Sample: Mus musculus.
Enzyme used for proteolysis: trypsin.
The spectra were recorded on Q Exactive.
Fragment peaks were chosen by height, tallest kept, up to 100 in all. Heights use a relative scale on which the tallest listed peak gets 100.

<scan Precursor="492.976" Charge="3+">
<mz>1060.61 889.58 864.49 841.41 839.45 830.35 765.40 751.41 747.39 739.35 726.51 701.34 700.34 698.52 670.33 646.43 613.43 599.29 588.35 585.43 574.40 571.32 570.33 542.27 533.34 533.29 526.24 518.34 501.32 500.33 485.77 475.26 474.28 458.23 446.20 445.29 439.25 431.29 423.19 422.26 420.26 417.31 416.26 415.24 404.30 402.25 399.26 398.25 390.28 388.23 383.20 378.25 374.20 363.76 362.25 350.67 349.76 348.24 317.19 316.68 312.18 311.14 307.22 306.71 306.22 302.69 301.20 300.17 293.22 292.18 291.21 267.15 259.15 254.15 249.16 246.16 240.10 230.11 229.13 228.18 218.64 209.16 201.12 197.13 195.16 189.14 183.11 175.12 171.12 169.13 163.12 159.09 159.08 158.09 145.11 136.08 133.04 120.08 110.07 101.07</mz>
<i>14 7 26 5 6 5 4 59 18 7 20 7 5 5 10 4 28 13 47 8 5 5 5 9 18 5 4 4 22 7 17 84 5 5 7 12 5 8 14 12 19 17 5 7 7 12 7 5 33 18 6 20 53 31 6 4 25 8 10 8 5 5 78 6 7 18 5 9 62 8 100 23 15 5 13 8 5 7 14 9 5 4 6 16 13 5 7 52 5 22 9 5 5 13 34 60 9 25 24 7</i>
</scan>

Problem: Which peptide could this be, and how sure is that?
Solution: (+144.10)-K(+144.10)PVIYLSAAAR (near certain, 99%)

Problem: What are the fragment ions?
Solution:
* 136.08 = Y immonium
* 145.11 = tag ion
* 158.09 = y1-NH3
* 159.08 = SA internal
* 169.13 = PV-CO internal
* 175.12 = y1
* 183.11 = LS-H2O internal
* 197.13 = PV internal
* 201.12 = LS internal
* 209.16 = b1^2
* 229.13 = y2-NH3
* 230.11 = SAA internal
* 246.16 = y2
* 300.17 = y3-NH3
* 307.22 = b3^2
* 317.19 = y3
* 363.76 = b4^2
* 388.23 = y4
* 417.31 = b1
* 445.29 = b5^2
* 458.23 = y5-NH3
* 475.26 = y5
* 570.33 = y6-H2O
* 571.32 = y6-NH3
* 585.43 = a3
* 588.35 = y6
* 613.43 = b3
* 698.52 = a4
* 726.51 = b4
* 751.41 = y7
* 864.49 = y8
* 889.58 = b5
* 1060.61 = y10

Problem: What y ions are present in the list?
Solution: y1, y2, y3, y4, y5, y6, y7, y8 and y10.

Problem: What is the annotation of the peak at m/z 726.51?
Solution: m/z 726.51 is b4: the first 4 residues (KPVI), charge 1+.

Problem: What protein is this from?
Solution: Pyridoxal-dependent decarboxylase domain-containing protein 1 (Pdxdc1, Q99K01), residues 173 to 183.